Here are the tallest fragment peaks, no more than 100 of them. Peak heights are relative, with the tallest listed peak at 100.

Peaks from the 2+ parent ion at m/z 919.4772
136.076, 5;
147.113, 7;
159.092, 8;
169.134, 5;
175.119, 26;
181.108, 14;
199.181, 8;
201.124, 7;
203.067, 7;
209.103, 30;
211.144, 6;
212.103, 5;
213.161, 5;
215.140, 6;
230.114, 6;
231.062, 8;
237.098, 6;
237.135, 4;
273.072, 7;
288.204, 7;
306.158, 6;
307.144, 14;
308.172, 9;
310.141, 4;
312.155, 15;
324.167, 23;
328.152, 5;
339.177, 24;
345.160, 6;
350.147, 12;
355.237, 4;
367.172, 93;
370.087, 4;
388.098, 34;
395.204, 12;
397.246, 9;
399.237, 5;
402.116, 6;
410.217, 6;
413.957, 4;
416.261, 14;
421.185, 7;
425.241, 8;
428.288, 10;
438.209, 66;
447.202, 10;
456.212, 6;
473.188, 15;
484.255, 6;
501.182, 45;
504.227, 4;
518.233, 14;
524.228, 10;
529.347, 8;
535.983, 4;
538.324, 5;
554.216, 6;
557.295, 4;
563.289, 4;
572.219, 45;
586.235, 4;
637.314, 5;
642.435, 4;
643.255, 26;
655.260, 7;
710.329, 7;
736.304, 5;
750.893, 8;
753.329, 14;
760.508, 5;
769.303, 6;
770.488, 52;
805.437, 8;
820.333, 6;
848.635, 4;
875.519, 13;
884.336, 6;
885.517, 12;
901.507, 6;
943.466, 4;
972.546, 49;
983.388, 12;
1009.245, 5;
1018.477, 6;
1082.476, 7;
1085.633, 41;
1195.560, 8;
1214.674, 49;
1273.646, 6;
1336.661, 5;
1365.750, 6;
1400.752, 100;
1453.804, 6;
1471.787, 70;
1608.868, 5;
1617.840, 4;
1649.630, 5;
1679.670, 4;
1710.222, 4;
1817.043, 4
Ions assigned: 175.119 y1 +R | 288.204 y2 +I | 416.261 y3 +Q | 529.347 y4 +L | 642.435 y5 +L | 770.488 y6 +Q | 885.517 y7 +D | 972.546 y8 +S | 1085.633 y9 +I | 1214.674 y10 +E | 1400.752 y11 +W | 1471.787 y12 +A | 230.114 b2 +(carb)-SV | 367.172 b3 +H | 438.209 b4 +A | 753.329 b6 +WE | 399.237 y3-NH3 | 212.103 b2-H2O | 339.177 a3 | 410.217 a4 | 181.108 HA-CO internal | 201.124 IS internal | 203.067 SD internal | 209.103 HA internal | 237.135 VH internal | 308.172 VHA internal | 355.237 QLL internal | 524.228 HAWE internal | 159.092 immonium W
Best match: (carb)-SVHAWEISDQLLQIR 90%
Calculated mass: 1836.9482 Da
Precursor error: -4.6 ppm
Share of listed intensity explained: 55%
Cleavages seen: 13 of 14

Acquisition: The sample was taken from Homo sapiens. Conditions of this sample: clinical group: histologically normal; time: adult; material: monocytes; extract: basic reversed-phase peptide fractionation; method: basic reversed-phase fractionation, LTQ Orbitrap Elite; fraction: 19. Proteolysis: trypsin. Fragment ions were generated by HCD.